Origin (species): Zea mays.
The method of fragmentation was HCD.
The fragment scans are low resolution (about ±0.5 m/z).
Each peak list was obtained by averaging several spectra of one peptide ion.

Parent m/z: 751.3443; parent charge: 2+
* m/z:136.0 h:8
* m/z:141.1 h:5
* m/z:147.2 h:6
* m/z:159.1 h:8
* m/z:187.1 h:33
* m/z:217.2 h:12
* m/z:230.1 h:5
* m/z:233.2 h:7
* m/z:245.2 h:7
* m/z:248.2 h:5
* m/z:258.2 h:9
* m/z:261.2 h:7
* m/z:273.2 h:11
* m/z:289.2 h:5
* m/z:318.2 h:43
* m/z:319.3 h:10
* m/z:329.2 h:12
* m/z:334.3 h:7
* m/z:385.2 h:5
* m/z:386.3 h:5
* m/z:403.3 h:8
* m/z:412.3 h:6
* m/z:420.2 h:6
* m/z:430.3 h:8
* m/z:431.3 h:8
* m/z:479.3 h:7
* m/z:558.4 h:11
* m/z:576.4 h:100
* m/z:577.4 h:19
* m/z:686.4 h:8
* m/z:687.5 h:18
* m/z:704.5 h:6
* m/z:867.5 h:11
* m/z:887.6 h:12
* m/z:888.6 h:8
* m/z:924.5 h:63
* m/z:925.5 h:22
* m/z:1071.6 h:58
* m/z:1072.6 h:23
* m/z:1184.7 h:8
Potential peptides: {"GEMLFGYQPC(+57.02)ATK": "99%"}
Chemical formula: C66H100N16O20S2
Theoretical neutral mass: 1500.6741 Da
Ion assignments:
* m/z:136.0 h:8 id:Imm-Y
* m/z:141.1 h:5 id:?
* m/z:147.2 h:6 id:y1
* m/z:159.1 h:8 id:a2
* m/z:187.1 h:33 id:b2
* m/z:217.2 h:12 id:?
* m/z:230.1 h:5 id:y2-H2O
* m/z:233.2 h:7 id:?
* m/z:245.2 h:7 id:?
* m/z:248.2 h:5 id:y2
* m/z:258.2 h:9 id:?
* m/z:261.2 h:7 id:?
* m/z:273.2 h:11 id:?
* m/z:289.2 h:5 id:?
* m/z:318.2 h:43 id:b3
* m/z:319.3 h:10 id:y3
* m/z:329.2 h:12 id:?
* m/z:334.3 h:7 id:?
* m/z:385.2 h:5 id:?
* m/z:386.3 h:5 id:?
* m/z:403.3 h:8 id:a4
* m/z:412.3 h:6 id:?
* m/z:420.2 h:6 id:?
* m/z:430.3 h:8 id:?
* m/z:431.3 h:8 id:b4
* m/z:479.3 h:7 id:y4
* m/z:558.4 h:11 id:y5-H2O
* m/z:576.4 h:100 id:y5
* m/z:577.4 h:19 id:y5+i
* m/z:686.4 h:8 id:y6-H2O
* m/z:687.5 h:18 id:y6-NH3
* m/z:704.5 h:6 id:y6
* m/z:867.5 h:11 id:y7
* m/z:887.6 h:12 id:?
* m/z:888.6 h:8 id:?
* m/z:924.5 h:63 id:y8
* m/z:925.5 h:22 id:y8+i
* m/z:1071.6 h:58 id:y9
* m/z:1072.6 h:23 id:y9+i
* m/z:1184.7 h:8 id:y10